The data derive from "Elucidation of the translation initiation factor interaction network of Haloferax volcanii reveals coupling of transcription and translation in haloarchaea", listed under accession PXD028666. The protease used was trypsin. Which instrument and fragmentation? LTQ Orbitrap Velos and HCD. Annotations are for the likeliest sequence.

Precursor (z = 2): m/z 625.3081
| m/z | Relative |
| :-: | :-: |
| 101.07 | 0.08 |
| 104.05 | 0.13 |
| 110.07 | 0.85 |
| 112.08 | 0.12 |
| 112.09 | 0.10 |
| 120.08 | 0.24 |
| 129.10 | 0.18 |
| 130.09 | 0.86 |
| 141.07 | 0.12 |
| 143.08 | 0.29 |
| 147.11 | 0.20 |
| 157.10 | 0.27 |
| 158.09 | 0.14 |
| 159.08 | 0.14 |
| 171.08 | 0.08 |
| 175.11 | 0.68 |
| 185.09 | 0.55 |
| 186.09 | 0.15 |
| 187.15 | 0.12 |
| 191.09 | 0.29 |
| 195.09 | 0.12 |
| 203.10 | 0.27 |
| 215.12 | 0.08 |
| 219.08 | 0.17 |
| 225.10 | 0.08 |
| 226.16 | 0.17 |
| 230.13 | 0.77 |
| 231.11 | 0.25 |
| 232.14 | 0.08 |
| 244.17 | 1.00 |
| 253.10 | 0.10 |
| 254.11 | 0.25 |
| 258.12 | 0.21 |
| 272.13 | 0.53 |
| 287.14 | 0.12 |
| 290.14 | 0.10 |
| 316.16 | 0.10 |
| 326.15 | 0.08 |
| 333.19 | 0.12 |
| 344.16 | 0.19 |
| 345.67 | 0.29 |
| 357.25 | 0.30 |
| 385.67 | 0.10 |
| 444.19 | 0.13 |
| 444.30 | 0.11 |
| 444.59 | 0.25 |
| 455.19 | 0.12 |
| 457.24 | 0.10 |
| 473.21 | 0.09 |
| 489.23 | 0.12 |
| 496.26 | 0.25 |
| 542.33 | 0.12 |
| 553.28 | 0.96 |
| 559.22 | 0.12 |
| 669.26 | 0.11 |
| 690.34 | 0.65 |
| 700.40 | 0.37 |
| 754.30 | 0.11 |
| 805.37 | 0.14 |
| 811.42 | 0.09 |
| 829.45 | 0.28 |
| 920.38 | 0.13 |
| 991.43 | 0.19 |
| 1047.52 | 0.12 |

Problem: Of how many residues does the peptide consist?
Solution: The peptide has 12 residues.

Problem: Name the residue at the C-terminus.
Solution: Lysine, i.e. K.

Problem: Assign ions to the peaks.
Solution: imm. Q = 101.07; imm. M = 104.05; y1-H2O+ = 129.10; y1-NH3+ = 130.09; y1+ = 147.11; a2+ = 175.11; b2-H2O+ = 185.09; b2+ = 203.10; y2-H2O+ = 226.16; y2+ = 244.17; b3-H2O+ = 272.13; int TGQ = 287.14; b3+ = 290.14; int GTGQ = 344.16; y3+ = 357.25; y5+ = 542.33; y7+ = 700.40; y8+ = 829.45; y10+ = 1047.52

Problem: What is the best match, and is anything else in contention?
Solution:
  TTSMEGTGQLPK [0.99]

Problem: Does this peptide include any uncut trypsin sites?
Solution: No, none.

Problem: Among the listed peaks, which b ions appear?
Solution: b2 and b3.

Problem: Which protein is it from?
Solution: Serine--tRNA ligase (serS, A0A558GF10), residues 205 to 216.